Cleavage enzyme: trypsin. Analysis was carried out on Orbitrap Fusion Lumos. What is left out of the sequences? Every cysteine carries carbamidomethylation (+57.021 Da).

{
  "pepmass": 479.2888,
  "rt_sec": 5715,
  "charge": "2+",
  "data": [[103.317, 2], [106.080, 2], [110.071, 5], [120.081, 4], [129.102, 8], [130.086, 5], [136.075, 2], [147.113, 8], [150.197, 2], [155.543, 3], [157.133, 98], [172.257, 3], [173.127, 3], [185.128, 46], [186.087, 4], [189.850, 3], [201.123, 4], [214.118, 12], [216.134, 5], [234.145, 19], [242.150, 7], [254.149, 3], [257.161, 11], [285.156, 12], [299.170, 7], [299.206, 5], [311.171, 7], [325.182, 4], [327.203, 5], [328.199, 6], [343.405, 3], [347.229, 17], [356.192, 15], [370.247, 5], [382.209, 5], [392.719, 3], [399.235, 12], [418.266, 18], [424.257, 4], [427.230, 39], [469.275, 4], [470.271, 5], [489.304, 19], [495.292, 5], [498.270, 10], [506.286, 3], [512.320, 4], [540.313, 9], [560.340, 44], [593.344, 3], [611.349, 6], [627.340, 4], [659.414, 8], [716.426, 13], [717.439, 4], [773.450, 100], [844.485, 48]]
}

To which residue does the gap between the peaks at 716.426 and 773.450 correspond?
The gap comes to 57.024. The residue that fits is glycine (G), residue mass 57.021.

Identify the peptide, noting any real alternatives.
#1 LAGGVAAAISK [very strong]

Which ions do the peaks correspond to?
129.10 [y1-H2O], 130.09 [y1-NH3], 147.11 [y1], 157.13 [a2], 173.13 [internal IS-CO], 185.13 [b2], 186.09 [internal AGG], 201.12 [internal IS], 214.12 [internal GGV], 216.13 [y2-H2O], 234.15 [y2], 242.15 [b3], 285.16 [internal AGGV], 299.17 [b4], 327.20 [internal AAAI], 347.23 [y3], 418.27 [y4], 469.28 [b6], 489.30 [y5], 512.32 [a7], 540.31 [b7], 560.34 [y6], 593.34 [b8-H2O], 611.35 [b8], 659.41 [y7], 716.43 [y8], 773.45 [y9], 844.49 [y10]